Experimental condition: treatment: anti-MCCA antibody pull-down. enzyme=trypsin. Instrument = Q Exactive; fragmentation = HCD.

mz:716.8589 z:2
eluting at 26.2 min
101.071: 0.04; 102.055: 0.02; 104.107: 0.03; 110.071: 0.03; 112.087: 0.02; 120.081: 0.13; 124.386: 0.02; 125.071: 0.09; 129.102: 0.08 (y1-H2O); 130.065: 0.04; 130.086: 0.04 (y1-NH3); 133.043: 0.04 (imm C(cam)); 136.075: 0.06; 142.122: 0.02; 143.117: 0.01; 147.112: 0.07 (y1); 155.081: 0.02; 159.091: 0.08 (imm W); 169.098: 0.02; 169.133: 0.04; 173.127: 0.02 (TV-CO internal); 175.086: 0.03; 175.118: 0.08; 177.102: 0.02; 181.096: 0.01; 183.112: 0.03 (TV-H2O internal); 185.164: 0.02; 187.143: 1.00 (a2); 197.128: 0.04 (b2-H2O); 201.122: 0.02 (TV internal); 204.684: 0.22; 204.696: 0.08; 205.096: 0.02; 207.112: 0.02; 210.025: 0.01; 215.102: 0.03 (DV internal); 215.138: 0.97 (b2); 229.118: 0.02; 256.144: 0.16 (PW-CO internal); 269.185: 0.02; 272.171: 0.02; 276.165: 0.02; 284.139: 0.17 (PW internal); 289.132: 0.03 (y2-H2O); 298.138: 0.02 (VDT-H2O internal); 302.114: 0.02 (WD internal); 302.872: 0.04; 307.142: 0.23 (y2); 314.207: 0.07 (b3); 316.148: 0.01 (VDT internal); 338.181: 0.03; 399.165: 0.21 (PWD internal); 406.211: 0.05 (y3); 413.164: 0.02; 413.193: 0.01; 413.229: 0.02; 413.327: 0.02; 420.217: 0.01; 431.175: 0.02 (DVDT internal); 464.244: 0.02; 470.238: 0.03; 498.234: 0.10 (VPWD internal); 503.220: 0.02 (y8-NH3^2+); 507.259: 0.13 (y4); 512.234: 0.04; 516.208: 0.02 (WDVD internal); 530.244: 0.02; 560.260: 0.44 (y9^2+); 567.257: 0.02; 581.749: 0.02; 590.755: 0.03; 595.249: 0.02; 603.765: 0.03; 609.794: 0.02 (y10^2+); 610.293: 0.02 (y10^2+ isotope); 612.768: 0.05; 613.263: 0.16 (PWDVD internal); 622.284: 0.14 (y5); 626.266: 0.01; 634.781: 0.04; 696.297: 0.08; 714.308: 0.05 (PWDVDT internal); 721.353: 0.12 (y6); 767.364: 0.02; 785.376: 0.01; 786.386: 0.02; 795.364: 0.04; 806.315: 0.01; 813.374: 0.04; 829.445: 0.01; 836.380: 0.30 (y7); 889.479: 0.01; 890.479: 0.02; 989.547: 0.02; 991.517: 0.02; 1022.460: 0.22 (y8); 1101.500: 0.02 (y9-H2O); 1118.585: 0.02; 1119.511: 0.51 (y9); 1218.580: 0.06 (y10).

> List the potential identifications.
  TIVPWDVDTVC(+57.02)K 99%

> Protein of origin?
2-oxoisovalerate dehydrogenase subunit beta, mitochondrial (Bckdhb, Q6P3A8), residues 304 to 315.